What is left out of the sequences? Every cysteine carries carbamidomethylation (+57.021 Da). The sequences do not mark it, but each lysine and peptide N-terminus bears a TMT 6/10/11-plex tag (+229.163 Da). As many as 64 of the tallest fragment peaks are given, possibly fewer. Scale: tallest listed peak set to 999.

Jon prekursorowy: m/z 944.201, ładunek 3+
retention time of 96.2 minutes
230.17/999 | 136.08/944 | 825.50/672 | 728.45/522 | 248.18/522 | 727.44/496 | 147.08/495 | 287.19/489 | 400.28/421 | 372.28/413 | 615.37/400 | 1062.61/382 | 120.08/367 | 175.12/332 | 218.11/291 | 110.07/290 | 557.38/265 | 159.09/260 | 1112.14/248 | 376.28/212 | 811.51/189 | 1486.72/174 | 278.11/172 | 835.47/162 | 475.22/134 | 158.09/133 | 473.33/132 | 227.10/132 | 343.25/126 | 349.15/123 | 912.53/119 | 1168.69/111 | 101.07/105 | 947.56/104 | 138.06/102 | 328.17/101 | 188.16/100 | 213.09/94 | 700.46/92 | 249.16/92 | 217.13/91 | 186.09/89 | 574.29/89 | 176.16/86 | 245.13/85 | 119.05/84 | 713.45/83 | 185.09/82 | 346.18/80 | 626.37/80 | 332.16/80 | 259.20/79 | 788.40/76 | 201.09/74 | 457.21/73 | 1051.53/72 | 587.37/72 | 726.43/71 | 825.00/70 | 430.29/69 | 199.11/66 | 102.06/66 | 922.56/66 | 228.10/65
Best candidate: LSGQLPSPSKPVPFTEVLYNAQ (confidence 0.99)
Mods: only the fixed ones
Molecular formula: C125[13C]8H210N28[15N]2O37
Calculated mass: 2829.5682 Da
Intensity explained: 60%
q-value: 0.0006
Protein: Protein HP-20 homolog (Q2KIT0)
Protein positions: 75-96
Taxon: Bos taurus
Precursor neutral mass: 2829.581 Da
Assignments: 101.07: imm(Q), 102.06: imm(E), 120.08: imm(F), 136.08: imm(Y), 147.08: y1, 158.09: internal GQ-CO, 185.09: internal PS, 186.09: internal GQ, 201.09: y2-NH3, 217.13: internal PF-CO, 218.11: y2, 230.17: whole tag, 245.13: internal PF, 278.11: internal YN, 328.17: internal PFT-H2O, 332.16: y3, 343.25: b1, 346.18: internal PFT, 349.15: internal YNA, 430.29: b2, 475.22: internal PFTE, 574.29: internal PFTEV, 587.37: a4, 615.37: b4, 700.46: a5, 726.43: internal PSPSK, 727.44: b10(2+), 728.45: b5, 825.50: b6, 912.53: b7, 947.56: b14(2+), 1062.61: b16(2+), 1112.14: b17(2+), 1168.69: b18(2+)

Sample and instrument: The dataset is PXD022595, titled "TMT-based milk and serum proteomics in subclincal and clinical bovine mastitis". Taxonomy: Bos taurus. Naturally occurring bovine mastitis was studied by quantifying milk and serum proteome changes in healthy cows, cows with subclinical mastitis and cows with clinical mastitis. Samples from individual cows were TMT sixplex labelled together with a pooled internal standard and analysed by shotgun LC-MS/MS; these runs are the serum sets. Recorded for this sample: material: serum. The protease used was trypsin. Analysis was carried out on Q Exactive.